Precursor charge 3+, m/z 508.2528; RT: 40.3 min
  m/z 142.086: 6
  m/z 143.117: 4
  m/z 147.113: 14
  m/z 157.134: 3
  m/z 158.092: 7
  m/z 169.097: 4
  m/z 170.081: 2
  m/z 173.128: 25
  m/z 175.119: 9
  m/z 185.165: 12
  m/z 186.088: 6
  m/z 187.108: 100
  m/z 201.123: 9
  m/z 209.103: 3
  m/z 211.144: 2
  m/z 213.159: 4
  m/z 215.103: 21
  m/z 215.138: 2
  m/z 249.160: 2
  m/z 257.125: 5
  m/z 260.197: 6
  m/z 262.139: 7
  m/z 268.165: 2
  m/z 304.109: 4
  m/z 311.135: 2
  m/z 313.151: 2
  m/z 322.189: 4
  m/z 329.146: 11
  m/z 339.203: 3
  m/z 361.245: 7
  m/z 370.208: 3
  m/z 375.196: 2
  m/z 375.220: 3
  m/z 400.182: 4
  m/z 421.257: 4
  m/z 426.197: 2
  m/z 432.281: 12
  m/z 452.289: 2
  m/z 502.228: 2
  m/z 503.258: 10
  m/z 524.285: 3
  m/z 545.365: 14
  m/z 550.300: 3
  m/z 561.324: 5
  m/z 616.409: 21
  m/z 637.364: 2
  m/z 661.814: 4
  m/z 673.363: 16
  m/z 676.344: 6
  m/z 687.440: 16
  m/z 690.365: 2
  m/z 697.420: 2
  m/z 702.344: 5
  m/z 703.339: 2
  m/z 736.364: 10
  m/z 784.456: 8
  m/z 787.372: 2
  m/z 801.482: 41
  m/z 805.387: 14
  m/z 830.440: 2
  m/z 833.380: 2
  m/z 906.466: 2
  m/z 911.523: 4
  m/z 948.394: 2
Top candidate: SLTREDMESVLDK 0.90
Monoisotopic mass: 1521.7345 Da
Mass error: +1.4 ppm
Protein match: Signal recognition particle receptor subunit alpha (SRPRA, Q3MHE8)
Precursor neutral mass: 1521.737 Da
Peak identities: 147.113 is y1; 262.139 is y2; 375.220 is y3; 561.324 is y5; 690.365 is y6; 661.814 is y11(2+); 201.123 is b2; 702.344 is b6; 833.380 is b7; 173.128 is a2; 805.387 is a7
Probably co-isolated: HALVEADIGIQAER, charge 3, m/z 507.94; its peaks: 175.119 is y1; 209.103 is b2; 322.189 is b3; 375.196 is y3; 421.257 is b4; 503.258 is y4; 550.300 is b5; 673.363 is y6; 736.364 is b7; 906.466 is b9

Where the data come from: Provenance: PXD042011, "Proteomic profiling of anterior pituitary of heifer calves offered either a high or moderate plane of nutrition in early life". Source species: Bos taurus. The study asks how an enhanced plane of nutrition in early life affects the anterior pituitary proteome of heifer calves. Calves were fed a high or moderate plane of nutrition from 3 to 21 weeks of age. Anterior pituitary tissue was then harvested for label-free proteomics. The sample: material: anterior pituitary; time: 21 weeks of age. Protease used: trypsin. Which instrument and fragmentation? Q Exactive HF and HCD.